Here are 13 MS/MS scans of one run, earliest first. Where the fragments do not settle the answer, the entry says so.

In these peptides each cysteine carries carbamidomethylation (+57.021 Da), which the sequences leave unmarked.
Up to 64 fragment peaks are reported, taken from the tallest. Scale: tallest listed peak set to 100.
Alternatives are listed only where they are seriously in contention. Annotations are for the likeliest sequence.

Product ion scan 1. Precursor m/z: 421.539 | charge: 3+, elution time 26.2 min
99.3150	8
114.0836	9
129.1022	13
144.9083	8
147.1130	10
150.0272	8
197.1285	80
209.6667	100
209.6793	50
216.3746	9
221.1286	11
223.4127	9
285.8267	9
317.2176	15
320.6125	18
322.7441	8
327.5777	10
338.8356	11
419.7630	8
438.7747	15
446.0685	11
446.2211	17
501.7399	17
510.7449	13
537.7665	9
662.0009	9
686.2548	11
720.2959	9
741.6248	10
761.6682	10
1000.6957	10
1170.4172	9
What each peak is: nothing assigned
Possible peptides: no confident match
Measured neutral mass: 1261.595 Da

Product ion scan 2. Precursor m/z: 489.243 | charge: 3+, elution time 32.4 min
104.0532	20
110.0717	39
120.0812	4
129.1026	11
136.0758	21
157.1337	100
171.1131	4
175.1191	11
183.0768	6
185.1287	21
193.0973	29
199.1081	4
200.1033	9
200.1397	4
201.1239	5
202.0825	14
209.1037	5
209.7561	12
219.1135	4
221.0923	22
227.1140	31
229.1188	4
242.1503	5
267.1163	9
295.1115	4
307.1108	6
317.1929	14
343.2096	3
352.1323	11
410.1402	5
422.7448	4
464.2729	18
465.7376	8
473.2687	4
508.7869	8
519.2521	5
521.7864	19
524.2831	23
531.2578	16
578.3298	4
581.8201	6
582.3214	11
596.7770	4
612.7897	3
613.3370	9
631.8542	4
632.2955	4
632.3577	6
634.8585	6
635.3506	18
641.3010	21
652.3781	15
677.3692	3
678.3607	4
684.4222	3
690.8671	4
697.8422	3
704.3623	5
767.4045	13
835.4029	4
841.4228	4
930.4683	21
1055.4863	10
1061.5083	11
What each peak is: nothing assigned
Possible peptides: no peptide assigned
Measured neutral mass: 1464.707 Da

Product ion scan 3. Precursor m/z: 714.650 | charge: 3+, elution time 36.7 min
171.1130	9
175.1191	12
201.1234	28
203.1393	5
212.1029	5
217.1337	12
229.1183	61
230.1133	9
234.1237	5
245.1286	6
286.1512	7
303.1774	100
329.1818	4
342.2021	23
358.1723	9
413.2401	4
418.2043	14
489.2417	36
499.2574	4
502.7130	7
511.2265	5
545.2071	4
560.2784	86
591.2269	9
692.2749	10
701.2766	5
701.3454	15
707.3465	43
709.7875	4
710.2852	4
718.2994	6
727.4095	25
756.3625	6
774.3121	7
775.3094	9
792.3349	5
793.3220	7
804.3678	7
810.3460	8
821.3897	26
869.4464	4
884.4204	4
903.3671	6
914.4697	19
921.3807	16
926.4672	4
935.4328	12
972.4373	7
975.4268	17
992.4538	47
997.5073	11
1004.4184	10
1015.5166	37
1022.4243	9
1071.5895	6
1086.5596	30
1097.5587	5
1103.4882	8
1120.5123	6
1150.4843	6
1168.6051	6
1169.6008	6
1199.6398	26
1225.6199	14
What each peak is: nothing assigned
Possible peptides: not identified
Measured neutral mass: 2140.928 Da

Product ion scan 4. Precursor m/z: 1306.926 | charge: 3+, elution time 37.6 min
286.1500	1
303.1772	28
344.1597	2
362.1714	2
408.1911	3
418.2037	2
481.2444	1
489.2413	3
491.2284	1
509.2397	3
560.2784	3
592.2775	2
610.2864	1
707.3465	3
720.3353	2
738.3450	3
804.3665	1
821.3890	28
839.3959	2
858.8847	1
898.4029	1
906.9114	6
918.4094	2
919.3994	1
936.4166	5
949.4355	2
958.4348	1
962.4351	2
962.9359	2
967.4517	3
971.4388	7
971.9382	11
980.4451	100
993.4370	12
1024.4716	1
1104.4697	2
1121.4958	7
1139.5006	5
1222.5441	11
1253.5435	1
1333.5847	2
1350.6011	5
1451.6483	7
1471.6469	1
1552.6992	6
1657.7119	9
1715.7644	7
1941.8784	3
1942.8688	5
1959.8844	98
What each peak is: nothing assigned
Possible peptides: none found
Measured neutral mass: 3917.756 Da

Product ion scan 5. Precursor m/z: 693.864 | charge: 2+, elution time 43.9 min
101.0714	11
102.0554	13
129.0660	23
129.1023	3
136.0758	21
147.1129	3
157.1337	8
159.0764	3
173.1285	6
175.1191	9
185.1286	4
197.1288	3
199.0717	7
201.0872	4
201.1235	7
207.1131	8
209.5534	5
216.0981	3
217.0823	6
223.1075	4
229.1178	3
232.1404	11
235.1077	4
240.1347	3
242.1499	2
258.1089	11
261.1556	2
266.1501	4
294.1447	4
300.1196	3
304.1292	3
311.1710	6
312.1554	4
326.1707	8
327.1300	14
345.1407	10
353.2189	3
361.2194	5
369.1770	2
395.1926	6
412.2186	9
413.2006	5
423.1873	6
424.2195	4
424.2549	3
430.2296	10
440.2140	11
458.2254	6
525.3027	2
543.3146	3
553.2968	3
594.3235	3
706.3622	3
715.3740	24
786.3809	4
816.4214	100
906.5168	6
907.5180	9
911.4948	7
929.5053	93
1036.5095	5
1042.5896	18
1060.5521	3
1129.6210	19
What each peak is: nothing assigned
Possible peptides: none found
Measured neutral mass: 1385.713 Da

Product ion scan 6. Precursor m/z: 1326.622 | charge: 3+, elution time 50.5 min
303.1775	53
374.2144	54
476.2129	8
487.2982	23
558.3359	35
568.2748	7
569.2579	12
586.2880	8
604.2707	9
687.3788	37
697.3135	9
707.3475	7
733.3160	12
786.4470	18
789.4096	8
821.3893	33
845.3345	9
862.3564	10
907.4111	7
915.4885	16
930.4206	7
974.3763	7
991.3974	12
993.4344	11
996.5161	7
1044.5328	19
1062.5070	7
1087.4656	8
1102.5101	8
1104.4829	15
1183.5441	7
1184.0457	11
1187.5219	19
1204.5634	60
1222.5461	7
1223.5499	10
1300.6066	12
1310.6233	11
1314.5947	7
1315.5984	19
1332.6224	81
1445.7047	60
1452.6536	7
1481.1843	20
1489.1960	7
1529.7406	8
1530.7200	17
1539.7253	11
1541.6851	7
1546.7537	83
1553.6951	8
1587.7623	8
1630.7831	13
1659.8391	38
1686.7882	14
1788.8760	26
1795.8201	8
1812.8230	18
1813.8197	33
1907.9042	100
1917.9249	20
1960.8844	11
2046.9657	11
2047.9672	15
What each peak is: nothing assigned
Possible peptides: not identified
Measured neutral mass: 3976.844 Da

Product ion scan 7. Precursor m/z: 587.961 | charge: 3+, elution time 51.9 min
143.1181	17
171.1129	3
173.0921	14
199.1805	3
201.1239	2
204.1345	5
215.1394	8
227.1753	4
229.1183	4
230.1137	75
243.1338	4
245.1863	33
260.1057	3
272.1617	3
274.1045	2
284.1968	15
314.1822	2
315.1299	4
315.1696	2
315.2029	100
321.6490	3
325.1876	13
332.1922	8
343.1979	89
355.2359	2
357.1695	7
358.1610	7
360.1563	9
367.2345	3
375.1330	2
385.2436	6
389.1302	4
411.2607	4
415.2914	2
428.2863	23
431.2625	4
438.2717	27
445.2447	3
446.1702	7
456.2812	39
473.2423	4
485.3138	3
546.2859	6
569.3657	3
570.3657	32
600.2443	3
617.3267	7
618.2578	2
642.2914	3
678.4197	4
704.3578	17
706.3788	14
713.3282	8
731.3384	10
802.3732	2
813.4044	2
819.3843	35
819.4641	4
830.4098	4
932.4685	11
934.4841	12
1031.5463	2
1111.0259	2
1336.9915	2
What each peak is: nothing assigned
Possible peptides: unidentified
Measured neutral mass: 1760.861 Da

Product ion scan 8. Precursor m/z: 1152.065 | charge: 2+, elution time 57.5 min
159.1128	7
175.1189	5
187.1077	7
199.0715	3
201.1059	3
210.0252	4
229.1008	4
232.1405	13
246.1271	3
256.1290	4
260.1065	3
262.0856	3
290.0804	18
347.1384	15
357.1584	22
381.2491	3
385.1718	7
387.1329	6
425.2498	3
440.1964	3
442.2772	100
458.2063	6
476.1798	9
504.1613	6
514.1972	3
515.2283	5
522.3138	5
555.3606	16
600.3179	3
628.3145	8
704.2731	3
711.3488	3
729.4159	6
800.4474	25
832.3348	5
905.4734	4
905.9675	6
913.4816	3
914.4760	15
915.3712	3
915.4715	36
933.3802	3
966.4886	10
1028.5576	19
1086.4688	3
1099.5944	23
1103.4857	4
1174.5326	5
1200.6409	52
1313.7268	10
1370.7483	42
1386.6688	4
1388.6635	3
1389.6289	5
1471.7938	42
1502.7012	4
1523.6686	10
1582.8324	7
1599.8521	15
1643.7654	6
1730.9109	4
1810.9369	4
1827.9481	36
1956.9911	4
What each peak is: 175.1189 y1 +R; 232.1405 y2 +G; 1174.5326 y11; 1389.6289 y13 +NT; 1502.7012 y14 +I; 1028.5576 b9; 1956.9911 b18
Possible peptides:
1) NGQIQFIINTPSGEESQLDGR - toss-up, 40%
Measured neutral mass: 2302.115 Da

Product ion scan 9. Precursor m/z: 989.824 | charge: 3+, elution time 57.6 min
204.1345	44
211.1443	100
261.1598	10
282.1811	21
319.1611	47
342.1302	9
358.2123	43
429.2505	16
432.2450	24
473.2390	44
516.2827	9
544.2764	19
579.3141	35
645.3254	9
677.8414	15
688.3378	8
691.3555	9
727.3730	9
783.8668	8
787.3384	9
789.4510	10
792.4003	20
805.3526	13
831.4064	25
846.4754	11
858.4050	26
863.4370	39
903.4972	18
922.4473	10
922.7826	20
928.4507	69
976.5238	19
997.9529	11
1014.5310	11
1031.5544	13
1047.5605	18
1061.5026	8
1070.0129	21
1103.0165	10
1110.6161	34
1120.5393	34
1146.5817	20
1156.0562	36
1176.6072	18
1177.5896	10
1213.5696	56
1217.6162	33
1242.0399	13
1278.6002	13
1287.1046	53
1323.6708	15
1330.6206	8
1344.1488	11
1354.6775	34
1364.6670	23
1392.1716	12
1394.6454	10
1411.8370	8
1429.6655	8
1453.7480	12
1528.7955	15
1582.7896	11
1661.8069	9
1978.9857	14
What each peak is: nothing assigned
Possible peptides: unidentified
Measured neutral mass: 2966.450 Da
Seems to contain ions of: EVSPDEFEAIATANFSPR, charge 2, m/z 990.47; its peaks: 691.3555 y6; 792.4003 y7; 863.4370 y8; 976.5238 y9; 1047.5605 y10; 1176.6072 y11; 1323.6708 y12

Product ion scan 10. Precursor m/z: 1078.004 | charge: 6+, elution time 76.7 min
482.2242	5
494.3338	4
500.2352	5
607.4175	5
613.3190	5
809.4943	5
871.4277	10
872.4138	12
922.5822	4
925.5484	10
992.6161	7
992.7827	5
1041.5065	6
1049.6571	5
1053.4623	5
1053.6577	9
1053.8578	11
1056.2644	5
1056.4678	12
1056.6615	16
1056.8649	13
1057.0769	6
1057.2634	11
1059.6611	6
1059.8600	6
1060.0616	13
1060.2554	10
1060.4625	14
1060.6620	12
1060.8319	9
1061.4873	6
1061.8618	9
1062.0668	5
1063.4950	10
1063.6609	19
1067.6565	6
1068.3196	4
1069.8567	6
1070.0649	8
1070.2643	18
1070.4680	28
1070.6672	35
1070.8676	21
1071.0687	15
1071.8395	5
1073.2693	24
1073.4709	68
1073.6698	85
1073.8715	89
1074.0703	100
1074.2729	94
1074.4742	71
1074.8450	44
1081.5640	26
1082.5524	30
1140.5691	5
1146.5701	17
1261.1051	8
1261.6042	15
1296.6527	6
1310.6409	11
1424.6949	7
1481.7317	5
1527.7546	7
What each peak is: nothing assigned
Possible peptides: none found
Measured neutral mass: 6461.980 Da

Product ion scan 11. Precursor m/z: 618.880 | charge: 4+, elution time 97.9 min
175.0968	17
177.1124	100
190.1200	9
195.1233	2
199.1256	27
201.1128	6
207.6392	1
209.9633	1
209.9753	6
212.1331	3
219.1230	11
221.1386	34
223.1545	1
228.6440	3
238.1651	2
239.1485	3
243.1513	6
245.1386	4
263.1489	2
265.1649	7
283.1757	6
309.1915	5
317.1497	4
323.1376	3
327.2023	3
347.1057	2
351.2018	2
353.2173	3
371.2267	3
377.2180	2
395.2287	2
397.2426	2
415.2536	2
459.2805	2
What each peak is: nothing assigned
Possible peptides: no reliable match
Measured neutral mass: 2471.491 Da

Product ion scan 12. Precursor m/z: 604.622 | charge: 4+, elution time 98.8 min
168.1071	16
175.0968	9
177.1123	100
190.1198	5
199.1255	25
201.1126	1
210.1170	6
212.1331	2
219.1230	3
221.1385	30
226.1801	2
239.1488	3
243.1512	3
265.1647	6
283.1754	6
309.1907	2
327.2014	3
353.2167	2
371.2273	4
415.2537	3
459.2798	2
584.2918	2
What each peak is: nothing assigned
Possible peptides: none found
Measured neutral mass: 2414.459 Da

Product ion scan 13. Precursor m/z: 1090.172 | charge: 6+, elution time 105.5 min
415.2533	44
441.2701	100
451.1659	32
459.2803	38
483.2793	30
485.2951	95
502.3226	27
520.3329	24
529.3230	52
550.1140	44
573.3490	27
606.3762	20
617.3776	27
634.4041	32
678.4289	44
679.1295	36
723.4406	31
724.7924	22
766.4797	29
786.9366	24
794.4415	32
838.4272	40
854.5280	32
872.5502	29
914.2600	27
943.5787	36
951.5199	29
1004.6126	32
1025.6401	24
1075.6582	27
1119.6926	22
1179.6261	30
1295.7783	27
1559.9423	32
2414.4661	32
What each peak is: nothing assigned
Possible peptides: unknown
Measured neutral mass: 6534.988 Da

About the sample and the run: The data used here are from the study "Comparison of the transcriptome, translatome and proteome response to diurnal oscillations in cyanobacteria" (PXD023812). The sample derives from Synechocystis sp. PCC 6803 substr. GT-I. Proteolysis: trypsin. Spectra were recorded on Q Exactive HF using HCD fragmentation.